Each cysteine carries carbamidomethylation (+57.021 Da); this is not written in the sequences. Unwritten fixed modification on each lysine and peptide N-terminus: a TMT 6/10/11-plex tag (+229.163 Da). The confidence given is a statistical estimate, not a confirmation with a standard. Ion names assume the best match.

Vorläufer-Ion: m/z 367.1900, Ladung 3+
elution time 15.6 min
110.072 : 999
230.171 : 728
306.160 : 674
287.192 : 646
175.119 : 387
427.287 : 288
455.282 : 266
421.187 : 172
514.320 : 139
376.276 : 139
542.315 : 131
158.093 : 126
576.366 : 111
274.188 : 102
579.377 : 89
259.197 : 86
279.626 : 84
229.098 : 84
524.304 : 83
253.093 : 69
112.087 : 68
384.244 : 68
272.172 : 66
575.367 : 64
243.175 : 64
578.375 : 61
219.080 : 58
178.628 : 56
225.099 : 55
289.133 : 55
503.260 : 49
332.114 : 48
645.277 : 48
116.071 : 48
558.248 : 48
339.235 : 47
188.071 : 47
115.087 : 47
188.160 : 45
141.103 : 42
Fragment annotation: [(175.12, "y(1)+"), (306.16, "y(2)+"), (421.19, "y(3)+"), (558.25, "y(4)+"), (279.63, "y(4)++"), (645.28, "y(5)+"), (287.19, "b(1)+"), (384.24, "b(2)+"), (455.28, "b(3)+"), (542.32, "b(4)+"), (158.09, "y(1)-NH3+"), (289.13, "y(2)-NH3+"), (524.30, "b(4)-H2O+"), (259.20, "a(1)+"), (427.29, "a(3)+"), (514.32, "a(4)+"), (225.10, "int. SH"), (253.09, "int. HD"), (110.07, "imm. H"), (112.09, "imm. R-NH3"), (230.17, "intact tag")]
Proposed peptide: GPASHDMR (99%)
Modified residues: only the fixed ones
Formula: C42[13C]4H75N14[15N]O14S
Monoisotopic mass: 1098.5443 Da
Precursor mass error: +3.5 ppm
Cleavages seen: 7 of 7
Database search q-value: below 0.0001
Source protein: Cleavage stimulation factor subunit 2 tau variant (Cstf2t, Q8C7E9)
Stretches of unproven order: none

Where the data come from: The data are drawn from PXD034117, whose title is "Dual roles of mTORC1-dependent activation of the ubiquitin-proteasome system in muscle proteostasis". Source species: Mus musculus. The sample: material: skeletal muscle. Protease: trypsin. Data acquired on Q Exactive HF.